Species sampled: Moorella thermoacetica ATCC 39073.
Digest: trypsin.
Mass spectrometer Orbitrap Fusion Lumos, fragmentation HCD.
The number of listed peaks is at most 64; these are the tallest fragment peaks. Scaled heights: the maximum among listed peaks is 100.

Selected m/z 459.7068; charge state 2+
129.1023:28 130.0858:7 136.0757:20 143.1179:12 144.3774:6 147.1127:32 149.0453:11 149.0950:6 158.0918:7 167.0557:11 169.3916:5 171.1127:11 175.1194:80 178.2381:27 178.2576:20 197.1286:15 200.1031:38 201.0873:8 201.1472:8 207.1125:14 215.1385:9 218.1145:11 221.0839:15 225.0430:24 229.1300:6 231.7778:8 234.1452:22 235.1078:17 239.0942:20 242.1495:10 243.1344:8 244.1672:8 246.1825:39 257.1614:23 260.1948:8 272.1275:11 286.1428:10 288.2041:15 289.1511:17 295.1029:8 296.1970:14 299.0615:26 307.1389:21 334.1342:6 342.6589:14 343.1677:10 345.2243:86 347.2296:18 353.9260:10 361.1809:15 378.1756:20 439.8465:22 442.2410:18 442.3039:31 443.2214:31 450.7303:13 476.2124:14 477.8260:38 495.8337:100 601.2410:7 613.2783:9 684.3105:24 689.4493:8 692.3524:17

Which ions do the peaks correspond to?
175.12: y1 | 361.18: y3 | 476.21: y4 | 613.28: y5 | 307.14: y5(2+) | 684.31: y6 | 342.66: y6(2+) | 378.18: y7(2+) | 235.11: b2 | 158.09: y1-NH3 | 343.17: y3-H2O | 207.11: a2 | 136.08: imm(Y)

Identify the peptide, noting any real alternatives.
YAAHDGER
ID confidence: 99%

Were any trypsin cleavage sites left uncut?
No missed sites.

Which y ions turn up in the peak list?
y1, y3, y4, y5, y6 and y7.

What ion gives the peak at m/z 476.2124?
m/z 476.2124 is y4: the last 4 residues (DGER), charge 1+.

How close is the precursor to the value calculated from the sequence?
Taking 459.7068 as the calculated m/z, the error equals -0.1 ppm.